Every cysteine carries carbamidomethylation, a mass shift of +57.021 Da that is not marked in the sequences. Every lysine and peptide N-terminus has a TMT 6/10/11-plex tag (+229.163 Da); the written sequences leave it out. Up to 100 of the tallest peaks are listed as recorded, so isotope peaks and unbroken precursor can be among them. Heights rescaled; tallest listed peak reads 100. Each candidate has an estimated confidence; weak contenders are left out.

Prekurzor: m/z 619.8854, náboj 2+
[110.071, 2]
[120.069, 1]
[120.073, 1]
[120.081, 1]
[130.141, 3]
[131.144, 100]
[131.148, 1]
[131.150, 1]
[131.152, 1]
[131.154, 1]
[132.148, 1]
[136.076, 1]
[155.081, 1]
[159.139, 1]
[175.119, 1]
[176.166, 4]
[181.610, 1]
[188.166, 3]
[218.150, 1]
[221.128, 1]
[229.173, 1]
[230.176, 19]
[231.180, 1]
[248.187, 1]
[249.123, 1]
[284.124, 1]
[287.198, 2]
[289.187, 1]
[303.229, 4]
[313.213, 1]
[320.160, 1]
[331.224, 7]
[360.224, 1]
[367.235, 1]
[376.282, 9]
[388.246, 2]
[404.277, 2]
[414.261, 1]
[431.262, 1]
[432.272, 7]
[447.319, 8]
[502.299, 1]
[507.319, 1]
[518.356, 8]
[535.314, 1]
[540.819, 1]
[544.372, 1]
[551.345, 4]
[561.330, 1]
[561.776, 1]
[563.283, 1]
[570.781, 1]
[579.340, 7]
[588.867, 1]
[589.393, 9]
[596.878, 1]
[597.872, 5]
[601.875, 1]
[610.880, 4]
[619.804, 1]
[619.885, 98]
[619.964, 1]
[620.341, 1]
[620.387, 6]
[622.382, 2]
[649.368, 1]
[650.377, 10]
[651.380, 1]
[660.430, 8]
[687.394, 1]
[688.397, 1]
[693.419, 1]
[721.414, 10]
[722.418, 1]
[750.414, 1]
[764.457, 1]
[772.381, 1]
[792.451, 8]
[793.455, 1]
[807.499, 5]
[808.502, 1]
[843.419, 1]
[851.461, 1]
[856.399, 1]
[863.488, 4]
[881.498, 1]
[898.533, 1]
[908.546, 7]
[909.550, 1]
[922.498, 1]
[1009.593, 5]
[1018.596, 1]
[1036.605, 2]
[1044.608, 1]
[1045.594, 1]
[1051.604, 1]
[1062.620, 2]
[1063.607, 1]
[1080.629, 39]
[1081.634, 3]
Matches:
#1 TTFAAAAK | high, 99%
Formula: C51[13C]8H97N11[15N]2O15
Theoretical neutral mass: 1237.7436 Da
Precursor error: +10.2 ppm
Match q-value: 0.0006
Source protein: Chaperone SurA (surA, P0ABZ8)
Order not fixed by the main ion series: none
Matched peaks:
* 376.282 = y_1
* 447.319 = y_2
* 518.356 = y_3
* 589.393 = y_4
* 660.430 = y_5
* 807.499 = y_6
* 908.546 = y_7
* 331.224 = b_1
* 432.272 = b_2
* 579.340 = b_3
* 650.377 = b_4
* 721.414 = b_5
* 792.451 = b_6
* 863.488 = b_7
* 414.261 = b_2-H2O
* 561.330 = b_3-H2O
* 303.229 = a_1
* 404.277 = a_2
* 551.345 = a_3
* 622.382 = a_4
* 693.419 = a_5
* 764.457 = a_6
* 610.880 = prec-H2O++
* 619.885 = prec++
* 120.081 = imm(F)
* 130.141 = reporter ion
* 131.144 = reporter ion
* 131.148 = reporter ion
* 131.150 = reporter ion
* 131.152 = reporter ion
* 620.387 = prec++ isotope
* 651.380 = b_4 isotope
* 722.418 = b_5 isotope
* 793.455 = b_6 isotope
* 808.502 = y_6 isotope
* 909.550 = y_7 isotope

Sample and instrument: Taxonomy: Escherichia coli. The peptides result from digestion with trypsin. Instrument: Orbitrap Fusion; fragmentation: HCD.